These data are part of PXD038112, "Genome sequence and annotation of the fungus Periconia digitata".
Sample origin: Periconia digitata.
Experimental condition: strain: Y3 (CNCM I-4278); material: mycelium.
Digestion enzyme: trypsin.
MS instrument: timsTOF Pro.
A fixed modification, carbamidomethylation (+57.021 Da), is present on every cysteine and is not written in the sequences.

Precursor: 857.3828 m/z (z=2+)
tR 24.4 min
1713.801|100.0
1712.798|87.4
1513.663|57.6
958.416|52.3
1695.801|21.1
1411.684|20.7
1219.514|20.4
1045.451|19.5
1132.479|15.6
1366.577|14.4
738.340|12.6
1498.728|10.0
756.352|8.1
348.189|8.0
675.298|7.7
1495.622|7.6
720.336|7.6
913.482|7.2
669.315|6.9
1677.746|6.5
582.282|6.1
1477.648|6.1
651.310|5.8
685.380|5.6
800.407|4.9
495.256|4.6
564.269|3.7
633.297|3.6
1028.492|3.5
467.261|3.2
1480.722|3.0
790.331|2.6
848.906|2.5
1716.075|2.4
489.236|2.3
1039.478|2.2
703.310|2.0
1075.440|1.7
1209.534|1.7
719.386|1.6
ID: TVFFSSSPADGEEQGR
Match confidence: high
Other possibilities: -
Monoisotopic mass: 1712.7642 Da; Precursor error: -7.7 ppm; Share of listed intensity explained: 47%; Taxon: Periconia digitata; Precursor neutral mass: 1712.751 Da; Residues the ladder does not order: T1-V2, P8-A9, G11-E12, E13-R16
Ion assignments:
* 489.236 = y4
* 675.298 = y6
* 790.331 = y7
* 958.416 = y9
* 1045.451 = y10
* 1132.479 = y11
* 1219.514 = y12
* 1366.577 = y13
* 1513.663 = y14
* 348.189 = b3
* 495.256 = b4
* 582.282 = b5
* 669.315 = b6
* 756.352 = b7
* 1039.478 = b10
* 1495.622 = y14-H2O
* 564.269 = b5-H2O
* 651.310 = b6-H2O
* 738.340 = b7-H2O
* 467.261 = a4